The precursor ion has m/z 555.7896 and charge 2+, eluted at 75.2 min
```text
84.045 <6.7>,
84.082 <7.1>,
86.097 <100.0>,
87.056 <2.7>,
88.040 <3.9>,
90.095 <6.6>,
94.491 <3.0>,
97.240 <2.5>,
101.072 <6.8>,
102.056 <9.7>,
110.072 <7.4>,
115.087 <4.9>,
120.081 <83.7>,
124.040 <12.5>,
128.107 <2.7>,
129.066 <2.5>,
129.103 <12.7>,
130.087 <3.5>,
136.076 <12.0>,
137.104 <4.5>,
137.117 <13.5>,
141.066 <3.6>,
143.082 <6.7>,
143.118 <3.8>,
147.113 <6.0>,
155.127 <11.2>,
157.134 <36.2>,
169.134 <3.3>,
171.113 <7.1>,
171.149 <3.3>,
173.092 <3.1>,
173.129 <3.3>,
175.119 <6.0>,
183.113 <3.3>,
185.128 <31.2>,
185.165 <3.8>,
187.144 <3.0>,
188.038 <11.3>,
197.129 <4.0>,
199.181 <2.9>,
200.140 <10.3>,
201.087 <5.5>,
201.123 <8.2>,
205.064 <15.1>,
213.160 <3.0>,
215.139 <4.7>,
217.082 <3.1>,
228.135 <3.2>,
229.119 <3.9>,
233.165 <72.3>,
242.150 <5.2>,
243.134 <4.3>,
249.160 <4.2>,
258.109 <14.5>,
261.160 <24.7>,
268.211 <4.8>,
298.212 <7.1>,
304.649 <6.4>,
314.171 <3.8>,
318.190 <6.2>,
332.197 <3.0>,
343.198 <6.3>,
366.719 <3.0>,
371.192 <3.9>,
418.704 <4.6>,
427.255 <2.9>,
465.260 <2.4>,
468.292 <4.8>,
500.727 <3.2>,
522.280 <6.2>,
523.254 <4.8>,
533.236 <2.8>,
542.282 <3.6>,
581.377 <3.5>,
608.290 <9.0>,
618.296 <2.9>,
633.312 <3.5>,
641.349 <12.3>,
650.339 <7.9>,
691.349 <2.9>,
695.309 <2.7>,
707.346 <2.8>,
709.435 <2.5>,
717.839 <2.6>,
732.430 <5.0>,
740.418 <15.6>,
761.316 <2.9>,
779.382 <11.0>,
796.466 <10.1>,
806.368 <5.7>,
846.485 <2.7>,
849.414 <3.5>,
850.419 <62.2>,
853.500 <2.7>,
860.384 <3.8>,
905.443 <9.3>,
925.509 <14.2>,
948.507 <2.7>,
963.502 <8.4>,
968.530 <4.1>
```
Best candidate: FLAEQGFYK[+8.0142]
Assignment confidence: 0.99
Mods: a heavy SILAC label on K9; Chemical formula: C48[13C]6H75N9[15N]2O14; Theoretical neutral mass: 1109.5637 Da; Share of listed intensity explained: 58%; Cleavages seen: 8 of 8; Precursor neutral mass: 1109.565 Da; Residues whose order the peaks leave open: none
Peak assignments: Imm-E-H2O = 84.045, Imm-L/I = 86.097, Imm-Q = 101.072, Imm-E = 102.056, Imm-F = 120.081, Imm-Y = 136.076, y1-H2O = 137.117, y1 = 155.127, int(LA-CO) = 157.134, int(AE-CO) = 173.092, int(LA) = 185.128, int(AE) = 201.087, a2 = 233.165, int(EQ) = 258.109, b2 = 261.160, int(LAE) = 314.171, y2 = 318.190, b3 = 332.197, y3 = 465.260, y4 = 522.280, y5-NH3 = 633.312, y5 = 650.339, y6 = 779.382, y7 = 850.419, y8 = 963.502

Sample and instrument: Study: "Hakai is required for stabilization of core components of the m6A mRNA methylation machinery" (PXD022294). Species of origin: Drosophila melanogaster. Experimental condition: strain: S2R+; material: cells; silac mix: Hakai knockdown (heavy) vs lacZ control knockdown (light), forward. Protein cleavage by trypsin. Tandem mass spectra were obtained on Q Exactive Plus by means of HCD fragmentation.